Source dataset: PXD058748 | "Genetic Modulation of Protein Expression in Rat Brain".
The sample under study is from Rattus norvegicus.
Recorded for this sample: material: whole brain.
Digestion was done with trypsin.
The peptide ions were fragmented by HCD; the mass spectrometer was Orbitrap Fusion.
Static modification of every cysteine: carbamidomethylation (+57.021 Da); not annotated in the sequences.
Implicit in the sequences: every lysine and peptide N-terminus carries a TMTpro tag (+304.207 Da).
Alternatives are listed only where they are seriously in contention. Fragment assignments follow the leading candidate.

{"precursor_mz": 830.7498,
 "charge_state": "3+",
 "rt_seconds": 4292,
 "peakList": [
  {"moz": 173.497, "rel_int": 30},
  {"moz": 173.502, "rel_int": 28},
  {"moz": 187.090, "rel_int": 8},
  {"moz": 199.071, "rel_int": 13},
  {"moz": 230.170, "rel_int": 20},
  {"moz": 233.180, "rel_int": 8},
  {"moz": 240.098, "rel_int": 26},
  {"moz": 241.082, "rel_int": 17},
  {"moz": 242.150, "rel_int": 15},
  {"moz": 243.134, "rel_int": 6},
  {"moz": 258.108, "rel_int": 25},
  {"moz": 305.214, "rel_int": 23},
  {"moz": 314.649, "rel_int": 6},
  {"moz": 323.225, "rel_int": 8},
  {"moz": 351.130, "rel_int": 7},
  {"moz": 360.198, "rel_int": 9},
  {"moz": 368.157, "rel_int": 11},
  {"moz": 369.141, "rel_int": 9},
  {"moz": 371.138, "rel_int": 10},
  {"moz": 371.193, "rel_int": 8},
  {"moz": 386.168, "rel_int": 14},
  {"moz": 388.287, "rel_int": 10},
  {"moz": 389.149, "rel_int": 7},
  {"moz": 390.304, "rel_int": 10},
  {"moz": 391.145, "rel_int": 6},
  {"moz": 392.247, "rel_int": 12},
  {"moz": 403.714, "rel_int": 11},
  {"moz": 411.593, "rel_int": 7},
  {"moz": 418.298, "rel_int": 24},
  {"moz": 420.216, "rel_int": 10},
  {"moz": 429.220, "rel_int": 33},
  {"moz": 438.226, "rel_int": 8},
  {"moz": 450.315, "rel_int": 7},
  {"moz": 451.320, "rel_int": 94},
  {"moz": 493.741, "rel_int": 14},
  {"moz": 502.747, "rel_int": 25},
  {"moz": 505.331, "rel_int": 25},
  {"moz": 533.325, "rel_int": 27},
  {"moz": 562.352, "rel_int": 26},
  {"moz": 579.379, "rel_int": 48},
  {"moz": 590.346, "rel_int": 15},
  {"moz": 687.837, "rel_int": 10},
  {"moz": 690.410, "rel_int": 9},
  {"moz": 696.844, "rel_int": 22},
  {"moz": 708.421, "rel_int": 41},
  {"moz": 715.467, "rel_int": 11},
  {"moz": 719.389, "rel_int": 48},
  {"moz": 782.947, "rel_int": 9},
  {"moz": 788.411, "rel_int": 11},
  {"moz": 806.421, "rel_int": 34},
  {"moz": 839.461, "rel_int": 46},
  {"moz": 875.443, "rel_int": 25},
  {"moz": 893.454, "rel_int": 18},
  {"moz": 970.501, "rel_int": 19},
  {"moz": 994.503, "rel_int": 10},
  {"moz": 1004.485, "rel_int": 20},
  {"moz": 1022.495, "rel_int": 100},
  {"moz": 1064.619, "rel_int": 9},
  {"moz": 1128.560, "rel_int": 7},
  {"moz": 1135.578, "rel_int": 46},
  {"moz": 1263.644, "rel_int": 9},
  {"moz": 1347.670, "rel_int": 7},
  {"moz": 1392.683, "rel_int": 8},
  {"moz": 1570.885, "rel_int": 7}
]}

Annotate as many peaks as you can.
m/z 451.320: y1
m/z 579.379: y2
m/z 708.421: y3
m/z 839.461: y4
m/z 970.501: y5
m/z 418.298: b1
m/z 533.325: b2
m/z 590.346: b3
m/z 719.389: b4
m/z 806.421: b5
m/z 893.454: b6
m/z 1022.495: b7
m/z 1135.578: b8
m/z 1263.644: b9
m/z 1392.683: b10
m/z 690.410: y3-18
m/z 788.411: b5-18
m/z 875.443: b6-18
m/z 1004.485: b7-18
m/z 390.304: a1
m/z 505.331: a2
m/z 562.352: a3
m/z 994.503: a7
m/z 240.098: int(QE-18)
m/z 242.150: int(LQ)
m/z 243.134: int(EL)
m/z 258.108: int(QE)
m/z 368.157: int(QEQ-18)
m/z 371.138: int(EQM-18)
m/z 371.193: int(ELQ)
m/z 386.168: int(QEQ)
m/z 389.149: int(EQM)
m/z 391.145: int(QMM)
m/z 305.214: intact tag

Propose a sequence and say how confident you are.
- LDGESSELQEQMMEQK (confidence 99%)

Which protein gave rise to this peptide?
Myosin heavy chain 14 (Myh14, A0A8I6A9A3), residues 1122 to 1137.

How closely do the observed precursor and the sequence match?
With a calculated m/z of 830.7498, the error comes to 0.0 ppm.

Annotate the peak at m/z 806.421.
The ion b5 accounts for m/z 806.421: the first 5 residues (LDGES), charge 1+.